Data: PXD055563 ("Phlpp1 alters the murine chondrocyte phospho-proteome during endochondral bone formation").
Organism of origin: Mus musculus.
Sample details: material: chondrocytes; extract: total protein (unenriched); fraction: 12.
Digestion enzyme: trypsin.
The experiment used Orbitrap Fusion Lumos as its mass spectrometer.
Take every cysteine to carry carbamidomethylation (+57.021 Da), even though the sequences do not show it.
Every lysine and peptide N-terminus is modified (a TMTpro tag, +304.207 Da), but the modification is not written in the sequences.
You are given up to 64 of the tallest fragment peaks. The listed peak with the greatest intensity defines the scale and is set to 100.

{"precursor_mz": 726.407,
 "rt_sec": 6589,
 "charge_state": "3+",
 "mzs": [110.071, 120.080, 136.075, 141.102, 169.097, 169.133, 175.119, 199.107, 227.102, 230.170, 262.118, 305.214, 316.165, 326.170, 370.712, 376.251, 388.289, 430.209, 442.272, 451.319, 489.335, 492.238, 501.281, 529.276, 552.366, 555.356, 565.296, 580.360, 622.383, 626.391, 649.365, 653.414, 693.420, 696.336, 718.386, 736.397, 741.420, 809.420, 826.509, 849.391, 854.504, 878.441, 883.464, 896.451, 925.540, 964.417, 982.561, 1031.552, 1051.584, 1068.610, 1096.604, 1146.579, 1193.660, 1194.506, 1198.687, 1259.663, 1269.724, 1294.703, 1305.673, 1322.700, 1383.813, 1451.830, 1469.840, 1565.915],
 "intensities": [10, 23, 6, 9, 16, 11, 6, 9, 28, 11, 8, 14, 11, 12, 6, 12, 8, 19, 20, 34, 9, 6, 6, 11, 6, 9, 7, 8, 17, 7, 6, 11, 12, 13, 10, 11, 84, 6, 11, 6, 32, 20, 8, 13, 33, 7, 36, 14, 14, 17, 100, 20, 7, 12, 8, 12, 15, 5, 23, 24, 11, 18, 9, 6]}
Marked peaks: b1 at 442.272, b2 at 555.356, b3 at 626.391, b4 at 741.420, b5 at 854.504, b6 at 925.540, b7 at 982.561, b8 at 1096.604, b9 at 1193.660, b10 at 1322.700, y3-18 at 316.165, b10-17 at 1305.673, a5 at 826.509, a8 at 1068.610, a10 at 1294.703, internal-PA-28 at 141.102, internal-PA at 169.097, internal-PE-28 at 199.107, internal-PE at 227.102, internal-PEV at 326.170, Imm-H at 110.071, Imm-F at 120.080, cleaved tag at 305.214
ID: HIADLAGNPEVILPVPAF (0.90)
Modified residues: only the fixed ones
Elemental formula: C96[13C]7H162N22[15N]2O27
Matched intensity: 54%
Observed mass: 2176.199 Da
Peptide ends: one end was not made by the enzyme